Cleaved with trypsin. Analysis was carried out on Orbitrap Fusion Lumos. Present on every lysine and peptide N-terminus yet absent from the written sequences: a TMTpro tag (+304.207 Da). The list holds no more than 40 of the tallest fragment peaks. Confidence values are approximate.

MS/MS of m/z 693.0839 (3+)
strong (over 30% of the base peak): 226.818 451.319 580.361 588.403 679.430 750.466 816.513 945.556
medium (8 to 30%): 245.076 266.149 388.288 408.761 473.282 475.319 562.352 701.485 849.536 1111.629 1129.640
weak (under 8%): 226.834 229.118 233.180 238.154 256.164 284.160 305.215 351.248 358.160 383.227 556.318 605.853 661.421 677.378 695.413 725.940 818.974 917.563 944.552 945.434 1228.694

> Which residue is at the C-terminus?
That is lysine (K).

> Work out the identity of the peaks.
y1 at 451.319, y2 at 580.361, y3 at 679.430, y4 at 750.466, y5 at 849.536, b2 at 475.319, b3 at 588.403, b4 at 701.485, b5 at 816.513, b6 at 945.556, b8 at 1129.640, y2-18 at 562.352, y3-18 at 661.421, b8-18 at 1111.629, a6 at 917.563, int. LD at 229.118, int. DE at 245.076, int. PSV-18 at 266.149, int. PSV at 284.160, int. LDE at 358.160, int. PSVV at 383.227, intact tag at 305.215

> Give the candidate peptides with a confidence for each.
GIILDEPSVVAVQ[Deamidated]K - 99%

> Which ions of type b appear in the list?
b2, b3, b4, b5, b6 and b8.

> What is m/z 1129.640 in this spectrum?
m/z 1129.640 is b8: the first 8 residues (GIILDEPS), charge 1+.

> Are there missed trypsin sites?
Zero.